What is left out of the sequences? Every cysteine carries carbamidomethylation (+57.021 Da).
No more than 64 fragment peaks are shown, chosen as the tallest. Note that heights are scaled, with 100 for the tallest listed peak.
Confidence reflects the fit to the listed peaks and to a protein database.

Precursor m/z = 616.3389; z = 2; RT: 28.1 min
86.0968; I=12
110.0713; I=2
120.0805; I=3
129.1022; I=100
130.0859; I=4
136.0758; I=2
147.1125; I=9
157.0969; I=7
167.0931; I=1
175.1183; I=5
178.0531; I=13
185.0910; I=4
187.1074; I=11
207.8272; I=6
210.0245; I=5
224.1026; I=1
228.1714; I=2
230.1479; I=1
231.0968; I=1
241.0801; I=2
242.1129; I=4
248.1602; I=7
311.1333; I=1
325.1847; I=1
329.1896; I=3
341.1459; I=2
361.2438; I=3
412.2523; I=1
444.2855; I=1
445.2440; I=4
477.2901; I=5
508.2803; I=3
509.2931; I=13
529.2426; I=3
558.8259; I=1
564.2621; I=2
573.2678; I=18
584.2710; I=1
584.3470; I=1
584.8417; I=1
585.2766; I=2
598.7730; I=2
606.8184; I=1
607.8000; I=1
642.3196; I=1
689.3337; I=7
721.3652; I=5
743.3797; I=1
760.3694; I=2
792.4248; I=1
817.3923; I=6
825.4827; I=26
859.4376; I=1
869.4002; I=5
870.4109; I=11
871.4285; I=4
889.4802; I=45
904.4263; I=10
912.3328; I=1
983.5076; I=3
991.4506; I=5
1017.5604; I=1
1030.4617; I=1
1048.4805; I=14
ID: DVKPANVM(ox)ITK
Confidence in the match: 0.99
Close rivals: none
Mods: oxidation on M8
Molecular formula: C53H94N14O17S
Calculated mass: 1230.6642 Da
Error: -0.8 ppm
Bond coverage: 8 of 10
Protein's organism: Amycolatopsis mediterranei
Measured neutral mass: 1230.663 Da
Peaks accounted for: 86.0968 = Imm-L/I, 129.1022 = y1-H2O, 130.0859 = y1-NH3, 147.1125 = y1, 187.1074 = a2, 230.1479 = y2-H2O, 248.1602 = y2, 325.1847 = b3-H2O, 361.2438 = y3, 445.2440 = y8++, 477.2901 = y9-CH4SO++, 508.2803 = y4, 509.2931 = y9++, 529.2426 = internal PANVM(ox), 558.8259 = y10++, 792.4248 = y7, 825.4827 = y8-CH4SO, 871.4285 = b8, 889.4802 = y8

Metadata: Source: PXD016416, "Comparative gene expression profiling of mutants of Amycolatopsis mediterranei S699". Sample organism: Amycolatopsis mediterranei S699. The sample: material: cells. Digestion enzyme: trypsin. These spectra were measured on Q Exactive.